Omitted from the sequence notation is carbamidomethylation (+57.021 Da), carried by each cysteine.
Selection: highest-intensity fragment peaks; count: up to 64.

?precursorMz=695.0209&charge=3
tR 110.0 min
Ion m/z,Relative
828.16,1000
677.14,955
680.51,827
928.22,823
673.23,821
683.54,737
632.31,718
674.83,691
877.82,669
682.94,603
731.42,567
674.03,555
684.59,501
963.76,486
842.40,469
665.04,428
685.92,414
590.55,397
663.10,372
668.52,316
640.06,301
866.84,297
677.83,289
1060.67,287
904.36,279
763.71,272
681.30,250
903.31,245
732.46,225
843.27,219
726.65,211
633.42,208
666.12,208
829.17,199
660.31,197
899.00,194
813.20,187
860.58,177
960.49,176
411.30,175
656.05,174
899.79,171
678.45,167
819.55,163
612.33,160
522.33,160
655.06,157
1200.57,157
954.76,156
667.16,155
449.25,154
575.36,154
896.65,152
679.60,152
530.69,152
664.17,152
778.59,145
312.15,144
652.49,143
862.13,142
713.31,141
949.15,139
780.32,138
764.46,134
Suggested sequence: [Carbamyl]-NATVQTFVRYEVGEGIEK
Confidence in the match: favoured, 70%
Other candidates: something else - outside chance, 30%
Observed mass: 2082.041 Da
Peak labels:
ion	m/z
b3-H2O	312.15
b9 2+	530.69
y5	575.36
y10 2+	590.55
b10 2+	612.33
y6	632.31
y6 13C	633.42
y11 2+	640.06
b11 2+	677.14
y12 2+ or y7-H2O	713.31
b12 2+	726.65
y7	731.42
y7 13C	732.46
y14 2+	828.16
y8	860.58
y15 2+	877.82
b8 or b16 2+	904.36
y16 2+	928.22
y17 2+	963.76
b9	1060.67

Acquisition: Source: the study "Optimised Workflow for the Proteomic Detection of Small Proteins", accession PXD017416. In terms of species, the sample is from Bacillus subtilis subsp. subtilis str. 168. Experimental condition: strain: 168 trp+; material: cells; extract: Lys-C digest; method: LTQ Orbitrap Elite, CID. Peptides were fragmented with CID. Fragment m/z values are accurate only to about 0.5.